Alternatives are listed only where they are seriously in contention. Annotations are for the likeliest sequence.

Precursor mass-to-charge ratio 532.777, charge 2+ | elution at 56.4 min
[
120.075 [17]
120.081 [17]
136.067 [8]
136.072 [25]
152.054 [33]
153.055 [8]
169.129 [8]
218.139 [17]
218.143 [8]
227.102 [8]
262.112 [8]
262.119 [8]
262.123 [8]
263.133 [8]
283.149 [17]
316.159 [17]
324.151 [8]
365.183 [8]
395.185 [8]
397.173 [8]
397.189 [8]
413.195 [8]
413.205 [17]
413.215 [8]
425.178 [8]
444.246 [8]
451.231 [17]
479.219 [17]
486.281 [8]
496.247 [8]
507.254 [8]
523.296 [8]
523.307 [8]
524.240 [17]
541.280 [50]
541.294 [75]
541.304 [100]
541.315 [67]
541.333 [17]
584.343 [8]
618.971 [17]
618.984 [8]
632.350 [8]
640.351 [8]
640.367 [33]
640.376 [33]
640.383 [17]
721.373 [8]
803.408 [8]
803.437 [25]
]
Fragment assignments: F immonium (120.08); b3 (262.12); a4 (397.19); b4 (425.18); y4 (444.25); y5-H2O (523.30); b5 (524.24); y5 (541.29); y6 (640.37); y7 (803.44)
Ranking:
  GGFYVPPEAK (0.90)
Mods: none
Elemental formula: C51H73N11O14
Explained intensity: 24%
Backbone bonds with an ion: 4 of 9
Protein: 60S ribosomal protein L7 (CHLRE_12g537800v5, A0A2K3D598)
Residues: 70-79
Protein's organism: Chlamydomonas reinhardtii
Measured neutral mass: 1063.539 Da
Order taken from the database: G1-F3, P7-K10

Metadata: Sample from Chlamydomonas reinhardtii. Proteolysis was carried out with trypsin. Spectra were acquired on TripleTOF 5600.